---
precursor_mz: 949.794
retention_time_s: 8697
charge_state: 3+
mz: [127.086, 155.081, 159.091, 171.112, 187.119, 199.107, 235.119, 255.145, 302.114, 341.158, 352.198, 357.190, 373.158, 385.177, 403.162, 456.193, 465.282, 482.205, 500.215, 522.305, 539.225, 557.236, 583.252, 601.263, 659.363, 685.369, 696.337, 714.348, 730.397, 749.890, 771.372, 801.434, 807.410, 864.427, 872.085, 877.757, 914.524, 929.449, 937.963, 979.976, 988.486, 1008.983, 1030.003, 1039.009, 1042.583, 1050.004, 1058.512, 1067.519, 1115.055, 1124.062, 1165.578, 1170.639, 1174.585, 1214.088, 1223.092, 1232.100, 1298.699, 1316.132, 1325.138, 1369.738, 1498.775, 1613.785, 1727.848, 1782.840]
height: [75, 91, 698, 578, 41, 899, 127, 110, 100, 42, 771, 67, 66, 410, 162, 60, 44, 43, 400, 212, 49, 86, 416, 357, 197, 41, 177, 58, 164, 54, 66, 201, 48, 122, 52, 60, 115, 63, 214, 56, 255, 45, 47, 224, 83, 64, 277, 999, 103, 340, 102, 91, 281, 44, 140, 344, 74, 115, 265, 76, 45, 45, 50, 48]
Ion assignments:
255.15 → y2
352.20 → y3
465.28 → y4
522.31 → y5
659.36 → y6
730.40 → y7
801.43 → y8
914.52 → y9
1042.58 → y10
1170.64 → y11
1298.70 → y12
1369.74 → y13
685.37 → y13^2
1498.78 → y14
749.89 → y14^2
807.41 → y15^2
1727.85 → y16
864.43 → y16^2
937.96 → y17^2
988.49 → y18^2
1039.01 → y19^2
1067.52 → y20^2
1124.06 → y21^2
1174.59 → y22^2
1232.10 → y23^2
1325.14 → y24^2
199.11 → b2
500.22 → b4
601.26 → b5
714.35 → b6
771.37 → b7
929.45 → y17-17^2
979.98 → y18-17^2
1030.00 → y19-18^2
1058.51 → y20-18^2
1115.06 → y21-18^2
1165.58 → y22-18^2
1223.09 → y23-18^2
1316.13 → y24-18^2
482.21 → b4-18
583.25 → b5-18
696.34 → b6-18
171.11 → a2
357.19 → a3
235.12 → internal-PH
302.11 → internal-WD
403.16 → internal-WDT
159.09 → imm(W)
Candidate sequences:
#1 (+26.02)-TAWDTLGTTFNDEAQQQLAAHGLPHV (good)
Matched intensity: 89%; Bonds covered: 23 of 25; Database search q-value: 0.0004; Precursor neutral mass: 2846.360 Da

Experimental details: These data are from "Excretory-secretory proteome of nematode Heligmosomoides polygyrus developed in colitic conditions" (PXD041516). The sample was taken from Heligmosomoides polygyrus bakeri. Recorded for this sample: material: excretory-secretory products; time: L4 stage (6 days post infection). Proteins were cut into peptides with trypsin. The mass spectrometer used for acquisition was LTQ Orbitrap Elite.